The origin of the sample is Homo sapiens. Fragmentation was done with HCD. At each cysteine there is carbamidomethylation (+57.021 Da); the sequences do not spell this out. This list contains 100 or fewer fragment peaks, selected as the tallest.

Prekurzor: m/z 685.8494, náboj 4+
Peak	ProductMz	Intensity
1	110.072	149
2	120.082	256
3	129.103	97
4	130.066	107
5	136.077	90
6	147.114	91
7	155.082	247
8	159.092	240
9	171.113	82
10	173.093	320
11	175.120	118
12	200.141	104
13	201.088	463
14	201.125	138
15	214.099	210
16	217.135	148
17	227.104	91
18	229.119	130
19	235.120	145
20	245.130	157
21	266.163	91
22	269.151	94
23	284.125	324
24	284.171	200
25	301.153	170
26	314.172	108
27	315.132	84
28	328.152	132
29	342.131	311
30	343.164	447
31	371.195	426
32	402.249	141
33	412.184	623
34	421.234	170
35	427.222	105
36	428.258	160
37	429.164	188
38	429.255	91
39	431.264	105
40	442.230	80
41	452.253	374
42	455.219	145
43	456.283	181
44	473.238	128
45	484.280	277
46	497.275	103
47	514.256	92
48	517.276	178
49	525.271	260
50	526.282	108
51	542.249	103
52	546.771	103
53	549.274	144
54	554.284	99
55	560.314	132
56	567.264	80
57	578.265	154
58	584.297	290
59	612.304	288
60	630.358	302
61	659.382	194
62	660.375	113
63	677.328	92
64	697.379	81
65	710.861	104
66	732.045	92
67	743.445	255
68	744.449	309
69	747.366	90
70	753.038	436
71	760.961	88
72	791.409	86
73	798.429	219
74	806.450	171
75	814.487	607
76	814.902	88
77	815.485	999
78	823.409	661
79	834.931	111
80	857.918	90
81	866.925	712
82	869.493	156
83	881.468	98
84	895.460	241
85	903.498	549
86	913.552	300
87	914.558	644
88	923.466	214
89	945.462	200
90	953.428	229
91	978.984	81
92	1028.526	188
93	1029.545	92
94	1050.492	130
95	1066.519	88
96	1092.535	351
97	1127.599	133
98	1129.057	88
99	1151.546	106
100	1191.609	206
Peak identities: 147.11 = y1, 284.17 = y2, 421.23 = y3, 584.30 = y4, 697.38 = y5, 798.43 = y6, 945.46 = y7, 473.24 = y7^2, 1092.54 = y8, 546.77 = y8^2, 1191.61 = y9, 823.41 = y13^2, 549.27 = y13^3, 866.93 = y14^2, 923.47 = y15^2, 1129.06 = y19^2, 753.04 = y19^3, 201.09 = b2, 314.17 = b3, 371.20 = b4, 484.28 = b5, 895.46 = b9, 129.10 = y1-H2O, 266.16 = y2-H2O, 567.26 = y4-NH3, 881.47 = y7-CH4SO, 1127.60 = y9-CH4SO, 791.41 = y13-CH4SO^2, 814.90 = y13-NH3^2, 834.93 = y14-CH4SO^2, 857.92 = y14-H2O^2, 978.98 = y16-NH3^2, 173.09 = a2, 456.28 = a5, 284.13 = internal PGE, 315.13 = internal GEQ, 342.13 = internal PED, 412.18 = internal PGEQ, 427.22 = internal ISPE, 429.16 = internal SPED, 455.22 = internal PEDI, 525.27 = internal PGEQI, 554.28 = internal PEDIV, 612.30 = internal PGEQIS, 110.07 = immonium H, 120.08 = immonium F, 136.08 = immonium Y
Top candidate: AELGIPGEQISPEDIVFM(ox)TIYHHK
Assignment confidence: 0.99
Calculated monoisotopic mass: 2739.3578 Da
Cleavages seen: 16 of 23
Precursor neutral mass: 2739.368 Da